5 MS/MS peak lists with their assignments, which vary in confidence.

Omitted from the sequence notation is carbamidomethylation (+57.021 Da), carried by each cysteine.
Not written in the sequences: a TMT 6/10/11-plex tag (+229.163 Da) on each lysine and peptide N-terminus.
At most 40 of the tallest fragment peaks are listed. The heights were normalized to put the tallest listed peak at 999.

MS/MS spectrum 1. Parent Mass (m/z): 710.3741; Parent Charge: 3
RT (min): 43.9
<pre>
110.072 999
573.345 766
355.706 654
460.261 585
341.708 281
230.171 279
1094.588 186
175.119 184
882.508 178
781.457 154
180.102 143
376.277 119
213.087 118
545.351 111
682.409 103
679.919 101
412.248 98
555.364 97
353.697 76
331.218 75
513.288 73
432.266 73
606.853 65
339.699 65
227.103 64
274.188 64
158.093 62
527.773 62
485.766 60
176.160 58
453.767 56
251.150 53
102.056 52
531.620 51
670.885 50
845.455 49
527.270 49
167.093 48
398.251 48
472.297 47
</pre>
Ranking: unassigned

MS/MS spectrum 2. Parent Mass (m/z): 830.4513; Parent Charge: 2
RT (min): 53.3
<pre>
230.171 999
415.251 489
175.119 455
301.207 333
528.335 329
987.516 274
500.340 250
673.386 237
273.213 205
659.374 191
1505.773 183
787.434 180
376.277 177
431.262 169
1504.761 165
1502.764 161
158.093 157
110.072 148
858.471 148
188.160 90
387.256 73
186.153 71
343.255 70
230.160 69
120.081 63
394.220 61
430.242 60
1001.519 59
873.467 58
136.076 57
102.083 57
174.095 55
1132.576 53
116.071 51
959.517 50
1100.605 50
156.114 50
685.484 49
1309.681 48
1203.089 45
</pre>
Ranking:
#1 ANLMQAEIEE(me)LR - fairly confident
Molecular formula: C68[13C]4H123N18[15N]O23S; Precursor mass error: +1.0 ppm; Share of listed intensity explained: 73%; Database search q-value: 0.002; Residues whose order the peaks leave open: E10-L11
Labelled peaks:
<pre>
230.171 999 (tag ion)
415.251 489 (b2)
175.119 455 (y1)
301.207 333 (b1)
528.335 329 (b3)
987.516 274 (b7)
500.340 250 (a3)
673.386 237 (y5)
273.213 205 (a1)
659.374 191 (b4)
1505.773 183 (?)
787.434 180 (b5)
376.277 177 (?)
431.262 169 (y3)
1504.761 165 (?)
1502.764 161 (?)
158.093 157 (y1-NH3)
110.072 148 (?)
858.471 148 (b6)
188.160 90 (?)
387.256 73 (a2)
186.153 71 (?)
343.255 70 (?)
230.160 69 (?)
120.081 63 (?)
394.220 61 (?)
430.242 60 (?)
1001.519 59 (y8)
873.467 58 (y7)
136.076 57 (?)
102.083 57 (?)
174.095 55 (?)
1132.576 53 (y9)
116.071 51 (?)
959.517 50 (a7)
1100.605 50 (b8)
156.114 50 (?)
685.484 49 (?)
1309.681 48 (?)
1203.089 45 (?)
</pre>

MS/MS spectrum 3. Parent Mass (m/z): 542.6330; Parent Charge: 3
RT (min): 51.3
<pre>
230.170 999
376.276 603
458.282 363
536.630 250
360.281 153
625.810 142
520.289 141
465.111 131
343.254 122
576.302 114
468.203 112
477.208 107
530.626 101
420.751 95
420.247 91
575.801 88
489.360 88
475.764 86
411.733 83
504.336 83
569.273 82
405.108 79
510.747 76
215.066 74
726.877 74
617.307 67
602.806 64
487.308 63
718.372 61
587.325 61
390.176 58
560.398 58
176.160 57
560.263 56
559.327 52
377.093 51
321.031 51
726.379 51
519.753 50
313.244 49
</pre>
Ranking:
#1 LDEAEQLALK + a calcium ion in place of two protons (+37.947 Da) (site open) - tentative
#2 LDEAEQIALK + a calcium ion in place of two protons (+37.947 Da) (site open) - tentative
Labelled peaks for the first candidate:
<pre>
230.170 999 (tag ion)
376.276 603 (y1)
458.282 363 (b2)
536.630 250 (parent-H2O+++)
360.281 153 (?)
625.810 142 (?)
520.289 141 (y7++)
465.111 131 (?)
343.254 122 (b1)
576.302 114 (y8-H2O++ isotope)
468.203 112 (?)
477.208 107 (?)
530.626 101 (?)
420.751 95 (?)
420.247 91 (?)
575.801 88 (y8-H2O++)
489.360 88 (y2)
475.764 86 (y6-H2O++)
411.733 83 (?)
504.336 83 (?)
569.273 82 (?)
405.108 79 (?)
510.747 76 (?)
215.066 74 (?)
726.877 74 (?)
617.307 67 (?)
602.806 64 (?)
487.308 63 (?)
718.372 61 (?)
587.325 61 (b3)
390.176 58 (?)
560.398 58 (y3)
176.160 57 (?)
560.263 56 (?)
559.327 52 (a3)
377.093 51 (?)
321.031 51 (?)
726.379 51 (?)
519.753 50 (?)
313.244 49 (?)
</pre>

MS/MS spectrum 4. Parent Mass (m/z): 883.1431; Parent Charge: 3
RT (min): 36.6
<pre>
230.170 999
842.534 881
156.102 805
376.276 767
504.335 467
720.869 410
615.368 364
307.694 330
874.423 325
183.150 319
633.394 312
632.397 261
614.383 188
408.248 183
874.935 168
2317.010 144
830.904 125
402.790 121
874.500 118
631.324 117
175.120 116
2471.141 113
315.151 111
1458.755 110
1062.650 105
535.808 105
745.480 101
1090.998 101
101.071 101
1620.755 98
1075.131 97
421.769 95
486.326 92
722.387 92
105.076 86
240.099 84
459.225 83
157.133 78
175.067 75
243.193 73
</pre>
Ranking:
#1 IRDEM(ox)VATEQ(deam)ERTPLQQK - leaning
#2 IRDEM(ox)VATEQERTPLQQK selected as M+1 - doubtful
Labelled peaks for the first candidate:
<pre>
230.170 999 (tag ion)
842.534 881 (y5)
156.102 805 (?)
376.276 767 (y1)
504.335 467 (y2)
720.869 410 (?)
615.368 364 (y3-NH3)
307.694 330 (b3++)
874.423 325 (?)
183.150 319 (?)
633.394 312 (?)
632.397 261 (y3)
614.383 188 (b3)
408.248 183 (?)
874.935 168 (?)
2317.010 144 (?)
830.904 125 (?)
402.790 121 (?)
874.500 118 (?)
631.324 117 (?)
175.120 116 (?)
2471.141 113 (?)
315.151 111 (?)
1458.755 110 (?)
1062.650 105 (?)
535.808 105 (?)
745.480 101 (y4)
1090.998 101 (?)
101.071 101 (imm(Q))
1620.755 98 (?)
1075.131 97 (?)
421.769 95 (y5++)
486.326 92 (y2-H2O)
722.387 92 (?)
105.076 86 (?)
240.099 84 (?)
459.225 83 (?)
157.133 78 (?)
175.067 75 (?)
243.193 73 (?)
</pre>

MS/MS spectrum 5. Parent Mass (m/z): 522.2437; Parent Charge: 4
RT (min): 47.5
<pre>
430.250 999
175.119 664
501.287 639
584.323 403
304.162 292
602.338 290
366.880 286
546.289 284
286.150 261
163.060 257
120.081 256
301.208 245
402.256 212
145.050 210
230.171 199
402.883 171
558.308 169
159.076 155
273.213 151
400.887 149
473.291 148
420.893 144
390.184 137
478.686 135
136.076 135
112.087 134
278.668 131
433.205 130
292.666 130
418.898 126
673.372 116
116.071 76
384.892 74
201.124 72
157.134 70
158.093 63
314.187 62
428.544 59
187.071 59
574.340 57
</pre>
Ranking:
#1 AEATASALADADADLEER with a potassium ion in place of a proton (+37.956 Da) (unlocalised) - fairly confident
Labelled peaks:
<pre>
430.250 999 (b2)
175.119 664 (y1)
501.287 639 (b3)
584.323 403 (b4-H2O)
304.162 292 (y2)
602.338 290 (b4)
366.880 286 (?)
546.289 284 (y4)
286.150 261 (y2-H2O)
163.060 257 (?)
120.081 256 (?)
301.208 245 (b1)
402.256 212 (a2)
145.050 210 (?)
230.171 199 (tag ion)
402.883 171 (?)
558.308 169 (?)
159.076 155 (int(AS))
273.213 151 (a1)
400.887 149 (?)
473.291 148 (a3)
420.893 144 (?)
390.184 137 (?)
478.686 135 (y8++)
136.076 135 (?)
112.087 134 (imm(R-NH3))
278.668 131 (?)
433.205 130 (y3)
292.666 130 (?)
418.898 126 (?)
673.372 116 (b5)
116.071 76 (?)
384.892 74 (?)
201.124 72 (?)
157.134 70 (?)
158.093 63 (y1-NH3)
314.187 62 (?)
428.544 59 (?)
187.071 59 (int(AD))
574.340 57 (a4)
</pre>

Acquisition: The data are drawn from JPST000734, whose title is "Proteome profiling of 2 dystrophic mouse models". Sample species: Mus musculus. For digestion, trypsin was used. The spectra come from Q Exactive, and fragmentation was by HCD.